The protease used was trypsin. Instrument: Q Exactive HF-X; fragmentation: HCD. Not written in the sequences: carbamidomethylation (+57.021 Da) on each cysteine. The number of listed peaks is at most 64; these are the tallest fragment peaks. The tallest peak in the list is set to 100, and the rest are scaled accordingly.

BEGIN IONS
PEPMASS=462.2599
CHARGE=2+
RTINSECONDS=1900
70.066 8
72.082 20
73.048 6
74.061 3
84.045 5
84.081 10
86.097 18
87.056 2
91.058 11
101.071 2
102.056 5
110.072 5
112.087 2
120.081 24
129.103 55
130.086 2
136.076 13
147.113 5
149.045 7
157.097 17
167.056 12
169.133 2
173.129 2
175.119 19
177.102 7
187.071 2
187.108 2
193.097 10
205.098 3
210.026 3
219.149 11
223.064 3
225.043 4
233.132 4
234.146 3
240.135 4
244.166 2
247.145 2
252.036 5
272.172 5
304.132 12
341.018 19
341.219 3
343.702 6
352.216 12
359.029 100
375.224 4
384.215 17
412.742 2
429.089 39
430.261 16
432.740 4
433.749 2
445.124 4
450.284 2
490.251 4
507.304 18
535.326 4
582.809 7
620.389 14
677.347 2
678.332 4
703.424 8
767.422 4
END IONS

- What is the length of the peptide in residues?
  8 residues.

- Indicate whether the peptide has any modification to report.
  Yes. Modification entry: oxidation on M3.

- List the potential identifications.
  1. GVM[Oxidation]LGFKR [99%]

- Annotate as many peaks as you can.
  a2 at 129.103; imm(F) at 120.081; imm(V) at 72.082; y1 at 175.119; y4 at 507.304; imm(L/I) at 86.097; b2 at 157.097; y6(2+) at 384.215; p-CH4SO(2+) at 430.261; y5 at 620.389; y6-CH4SO(2+) at 352.216; b3 at 304.132; imm(K-NH3) at 84.081; y6-CH4SO at 703.424; y6 at 767.422; b3-CH4SO at 240.135; imm(R-NH3) at 112.087; y7(2+) at 433.749; y3 at 450.284

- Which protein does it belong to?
  Ribosomal protein L35 (Esi_0391_0021, D7G033), residues 60 to 67.

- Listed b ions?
  b2 and b3.